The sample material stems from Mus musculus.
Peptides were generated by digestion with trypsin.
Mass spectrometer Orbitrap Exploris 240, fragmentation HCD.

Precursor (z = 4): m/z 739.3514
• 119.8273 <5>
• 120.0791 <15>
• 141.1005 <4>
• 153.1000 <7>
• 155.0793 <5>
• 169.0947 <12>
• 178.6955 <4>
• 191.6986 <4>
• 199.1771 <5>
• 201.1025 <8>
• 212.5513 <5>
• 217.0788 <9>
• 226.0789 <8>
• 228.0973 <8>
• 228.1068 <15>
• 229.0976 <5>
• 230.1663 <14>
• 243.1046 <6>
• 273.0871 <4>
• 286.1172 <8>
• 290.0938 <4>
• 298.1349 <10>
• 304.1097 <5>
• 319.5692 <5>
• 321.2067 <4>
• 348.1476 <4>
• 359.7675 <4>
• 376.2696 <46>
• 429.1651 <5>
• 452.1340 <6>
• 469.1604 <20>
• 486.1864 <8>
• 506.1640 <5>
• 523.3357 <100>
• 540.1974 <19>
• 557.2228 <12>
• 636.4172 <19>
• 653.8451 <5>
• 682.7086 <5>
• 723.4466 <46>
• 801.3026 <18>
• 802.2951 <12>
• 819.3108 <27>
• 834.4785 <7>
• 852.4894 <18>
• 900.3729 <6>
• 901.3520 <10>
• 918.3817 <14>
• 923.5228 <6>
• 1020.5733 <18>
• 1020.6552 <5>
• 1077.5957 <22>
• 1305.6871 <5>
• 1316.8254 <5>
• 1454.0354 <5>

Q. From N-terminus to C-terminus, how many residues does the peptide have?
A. It has 25 residues.

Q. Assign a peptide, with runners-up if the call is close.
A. QNQDAFDVIITDSSDPMGPAESLFK(tmt) - near certain

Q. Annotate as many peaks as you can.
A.
y1+: 376.2696
y2+: 523.3357
y3+: 636.4172
y4+: 723.4466
y5+: 852.4894
y6+: 923.5228
y7+: 1020.5733
y8+: 1077.5957
y10+: 1305.6871
b2+: 243.1046
b4+: 486.1864
b5+: 557.2228
b7+: 819.3108
b8+: 918.3817
y5-H2O+: 834.4785
b2-NH3+: 226.0789
b4-NH3+: 469.1604
b5-NH3+: 540.1974
b7-H2O+: 801.3026
b8-H2O+: 900.3729
b8-NH3+: 901.3520
int(PA-CO): 141.1005
int(GP): 155.0793
int(PA): 169.0947
int(PM-CO): 201.1025
int(TD): 217.0788
int(PM): 229.0976
int(PMG): 286.1172
int(DSS): 290.0938
int(PAE): 298.1349
int(TDS): 304.1097
int(NQDA): 429.1651
Imm-F: 120.0791
whole tag: 230.1663

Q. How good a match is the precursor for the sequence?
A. Error in ppm: -15.3 (calculated m/z 739.3627).

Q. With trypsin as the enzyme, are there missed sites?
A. No.

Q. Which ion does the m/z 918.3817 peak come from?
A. For m/z 918.3817, the assignment is b8+: the first 8 residues (QNQDAFDV), charge 1+.

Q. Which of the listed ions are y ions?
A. y1, y2, y3, y4, y5, y6, y7, y8 and y10.